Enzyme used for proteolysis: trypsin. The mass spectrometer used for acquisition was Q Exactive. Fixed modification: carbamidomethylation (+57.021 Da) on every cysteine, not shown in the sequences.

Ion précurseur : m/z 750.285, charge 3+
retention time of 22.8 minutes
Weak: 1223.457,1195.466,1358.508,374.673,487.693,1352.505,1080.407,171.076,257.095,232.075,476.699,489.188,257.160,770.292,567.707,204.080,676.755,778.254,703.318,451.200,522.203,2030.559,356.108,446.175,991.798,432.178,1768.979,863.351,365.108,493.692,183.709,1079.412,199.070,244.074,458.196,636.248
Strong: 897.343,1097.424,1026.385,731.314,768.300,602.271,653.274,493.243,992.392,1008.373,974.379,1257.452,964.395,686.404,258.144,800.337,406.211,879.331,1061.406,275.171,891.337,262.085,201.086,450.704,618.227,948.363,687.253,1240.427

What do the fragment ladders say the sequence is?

Given a precursor m/z of 750.285 and a charge of 3+, the neutral mass equals 2247.833 Da.

Start at 19.018 (water plus a proton) and follow the y series from the C-terminus:
y2 275.171: +256.153 = a gap that may be K + Q (this step gives no order)
y3 406.211: +131.040 = M
y4 493.243: +87.032 = S
y5 653.274: +160.031 = C(+57.02)
y6 768.300: +115.026 = D
y7 897.343: +129.043 = E
y8 1026.385: +129.042 = E
y9 1097.424: +71.039 = A
y10 1257.452: +160.028 = C(+57.02)
y11 1358.508: +101.056 = T
Delta (MH+ - last y): 890.33 = a gap, left open

Reading from the N-terminal end, the b series starts at a proton (1.007):
b(n) 602.271: +601.264 = a gap, left open
b(n) 731.314: +129.043 = E
b(n) 891.337: +160.023 = C(+57.02)
b(n) 992.392: +101.055 = T
b(n) 1223.457: +231.065 = a gap that may be A + C(+57.02) (this step gives no order)
b(n) 1352.505: +129.048 = E

Result: [gap 601.264]ECTCAEEDCSM[gap 256.153], incomplete where a mass is shown.

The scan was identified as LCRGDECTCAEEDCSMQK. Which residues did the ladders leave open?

LC(+57.02)RGD accounts for the 601.264 gap (calc. 601.264).
QK accounts for the 256.153 gap (calc. 256.154).
Calculated mass 2247.832 Da; observed 2247.833 Da.

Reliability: 99%
Assignments: 897.343 = y7 | 1097.424 = y9 | 1026.385 = y8 | 731.314 = b6 | 768.300 = y6 | 602.271 = b5 | 653.274 = y5 | 493.243 = y4 | 992.392 = b8 | 1008.373 = y8-H2O | 974.379 = b8-H2O | 1257.452 = y10 | 964.395 = a8 | 258.144 = y2-NH3 | 406.211 = y3 | 879.331 = y7-H2O | 275.171 = y2 | 891.337 = b7 | 262.085 = int(CT) | 201.086 = int(AE) | 1240.427 = y10-NH3 | 1223.457 = b10 | 1195.466 = a10 | 1358.508 = y11 | 487.693 = b8-H2O++ | 1352.505 = b11 | 1080.407 = y9-H2O isotope | 232.075 = int(CA) | 489.188 = int(CRGD) | 257.160 = y2-H2O | 567.707 = b9-H2O++ | 204.080 = int(CA-CO) | 676.755 = b11++ | 703.318 = a6 | 446.175 = b7++ | 863.351 = a7 | 1079.412 = y9-H2O | 244.074 = int(CT-H2O) | 458.196 = int(RGDE) | 636.248 = y5-NH3